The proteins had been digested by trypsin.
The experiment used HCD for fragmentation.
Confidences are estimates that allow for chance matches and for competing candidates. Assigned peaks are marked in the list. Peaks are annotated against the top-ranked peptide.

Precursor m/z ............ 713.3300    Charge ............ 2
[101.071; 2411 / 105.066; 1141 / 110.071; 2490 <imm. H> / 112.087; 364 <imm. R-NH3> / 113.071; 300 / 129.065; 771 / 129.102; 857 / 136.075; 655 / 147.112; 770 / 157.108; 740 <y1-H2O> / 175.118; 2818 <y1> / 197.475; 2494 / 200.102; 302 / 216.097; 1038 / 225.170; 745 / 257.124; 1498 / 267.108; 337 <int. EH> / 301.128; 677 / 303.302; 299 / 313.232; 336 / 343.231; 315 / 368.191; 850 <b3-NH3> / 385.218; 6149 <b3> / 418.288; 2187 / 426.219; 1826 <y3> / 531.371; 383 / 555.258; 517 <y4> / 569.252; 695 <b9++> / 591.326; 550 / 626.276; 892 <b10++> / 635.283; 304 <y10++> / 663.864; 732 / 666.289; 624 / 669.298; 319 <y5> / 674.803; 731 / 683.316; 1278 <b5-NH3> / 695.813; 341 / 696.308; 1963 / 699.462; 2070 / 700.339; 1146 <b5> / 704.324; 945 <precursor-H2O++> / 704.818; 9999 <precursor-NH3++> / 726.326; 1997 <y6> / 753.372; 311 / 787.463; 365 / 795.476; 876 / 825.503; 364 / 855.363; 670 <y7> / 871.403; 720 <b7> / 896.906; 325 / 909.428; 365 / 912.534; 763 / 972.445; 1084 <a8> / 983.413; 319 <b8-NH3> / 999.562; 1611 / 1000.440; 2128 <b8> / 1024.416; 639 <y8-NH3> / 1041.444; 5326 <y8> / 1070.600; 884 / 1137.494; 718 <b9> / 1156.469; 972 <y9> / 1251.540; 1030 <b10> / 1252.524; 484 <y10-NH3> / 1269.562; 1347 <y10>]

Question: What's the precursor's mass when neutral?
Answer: By the relation M = (m/z − 1.00728) × 2, M is 1424.645 Da.

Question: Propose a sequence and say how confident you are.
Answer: RLDWEGNEHNR (confidence 0.99)